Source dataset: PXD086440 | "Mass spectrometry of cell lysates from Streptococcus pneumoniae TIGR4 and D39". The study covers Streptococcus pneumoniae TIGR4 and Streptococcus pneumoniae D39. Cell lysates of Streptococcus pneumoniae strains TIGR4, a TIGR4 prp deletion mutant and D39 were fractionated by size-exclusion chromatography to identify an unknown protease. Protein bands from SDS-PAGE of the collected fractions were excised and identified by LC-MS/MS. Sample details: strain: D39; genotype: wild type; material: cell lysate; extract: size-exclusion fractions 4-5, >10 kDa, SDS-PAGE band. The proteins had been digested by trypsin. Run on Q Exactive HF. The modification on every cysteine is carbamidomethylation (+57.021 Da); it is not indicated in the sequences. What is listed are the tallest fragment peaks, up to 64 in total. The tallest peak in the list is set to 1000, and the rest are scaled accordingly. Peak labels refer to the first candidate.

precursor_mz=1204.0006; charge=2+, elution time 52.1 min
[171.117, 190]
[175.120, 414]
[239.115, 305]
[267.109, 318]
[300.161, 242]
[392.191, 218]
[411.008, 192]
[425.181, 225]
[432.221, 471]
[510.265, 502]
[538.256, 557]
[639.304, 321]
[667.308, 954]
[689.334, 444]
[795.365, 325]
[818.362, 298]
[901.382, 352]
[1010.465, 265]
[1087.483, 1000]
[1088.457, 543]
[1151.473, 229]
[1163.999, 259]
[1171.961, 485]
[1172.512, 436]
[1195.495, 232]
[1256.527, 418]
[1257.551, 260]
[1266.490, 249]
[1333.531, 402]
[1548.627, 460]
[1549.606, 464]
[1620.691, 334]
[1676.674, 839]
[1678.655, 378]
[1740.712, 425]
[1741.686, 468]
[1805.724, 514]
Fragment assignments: {"175.120": "y1", "300.161": "b3", "425.181": "GETH internal", "432.221": "y3", "510.265": "a5", "538.256": "b5", "667.308": "b6", "689.334": "y5", "795.365": "b8", "818.362": "y6", "1010.465": "b10", "1087.483": "y8-64", "1151.473": "y8", "1195.495": "parent-17(2+)", "1256.527": "b12", "1266.490": "y9", "1740.712": "y14"}
ID: IGETHEGASQMDWM[Oxidation]EQEQER, probability 0.98
Mods: oxidation on M14
Elemental formula: C97H147N29O39S2
Intensity explained: 48%
Cleavages seen: 11 of 19
Protein match: Elongation factor G (fusA, Q04MH7)
Residues: 40-59
Order not shown by the fragments: I1-E3, T4-H5, G7-A8, S9-Q10, W13-M14, Q16-E17, Q18-E19